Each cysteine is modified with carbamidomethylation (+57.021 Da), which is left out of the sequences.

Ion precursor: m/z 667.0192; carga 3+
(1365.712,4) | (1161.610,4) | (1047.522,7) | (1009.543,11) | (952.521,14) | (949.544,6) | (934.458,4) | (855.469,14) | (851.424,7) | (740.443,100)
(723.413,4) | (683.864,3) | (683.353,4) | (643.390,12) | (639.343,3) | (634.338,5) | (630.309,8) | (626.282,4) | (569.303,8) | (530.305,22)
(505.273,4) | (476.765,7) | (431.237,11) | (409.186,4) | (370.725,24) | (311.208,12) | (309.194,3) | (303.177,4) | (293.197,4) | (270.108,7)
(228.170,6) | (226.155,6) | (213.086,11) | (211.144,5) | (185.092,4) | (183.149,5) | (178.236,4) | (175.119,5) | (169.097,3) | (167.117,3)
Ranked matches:
1. KVT[Phospho]PKPASTGPDPLVQQR (near certain, 99%)
Mods: phosphorylation on T3
Error: +2.9 ppm
Matched intensity: 85%
From protein: Cyclin-dependent kinase 5 activator 2 (Cdk5r2, O35926)
Location: 82-99
Protein's organism: Mus musculus
Order taken from the database: K1-V2, P4-K5, P6-T9
Peak annotations:
(1365.712,4) (y13) | (1161.610,4) (?) | (1047.522,7) (b10) | (1009.543,11) (y9) | (952.521,14) (y8) | (949.544,6) (b10-H3PO4) | (934.458,4) (?) | (855.469,14) (y7) | (851.424,7) (?) | (740.443,100) (y6)
(723.413,4) (y6-NH3) | (683.864,3) (?) | (683.353,4) (?) | (643.390,12) (y5) | (639.343,3) (?) | (634.338,5) (b5) | (630.309,8) (b12++) | (626.282,4) (?) | (569.303,8) (?) | (530.305,22) (y4)
(505.273,4) (y9++) | (476.765,7) (y8++) | (431.237,11) (y3) | (409.186,4) (b3) | (370.725,24) (y6++) | (311.208,12) (b3-H3PO4) | (309.194,3) (?) | (303.177,4) (y2) | (293.197,4) (?) | (270.108,7) (int. GPD)
(228.170,6) (b2) | (226.155,6) (int. PK) | (213.086,11) (int. PD) | (211.144,5) (b2-NH3) | (185.092,4) (int. PD-CO) | (183.149,5) (?) | (178.236,4) (?) | (175.119,5) (y1) | (169.097,3) (int. PA) | (167.117,3) (?)

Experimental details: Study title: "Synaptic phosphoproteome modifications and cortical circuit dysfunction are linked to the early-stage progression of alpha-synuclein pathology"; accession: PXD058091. Sample from Mus musculus. Conditions of this sample: strain: C57; material: sensorimotor cortex homogenate; treatment: monomeric alpha-synuclein (control); time: 3 months post-injection; extract: phosphopeptide enrichment (PolyMAC). enzyme=trypsin. The peptide ions were fragmented by HCD; the mass spectrometer was Orbitrap Fusion Lumos.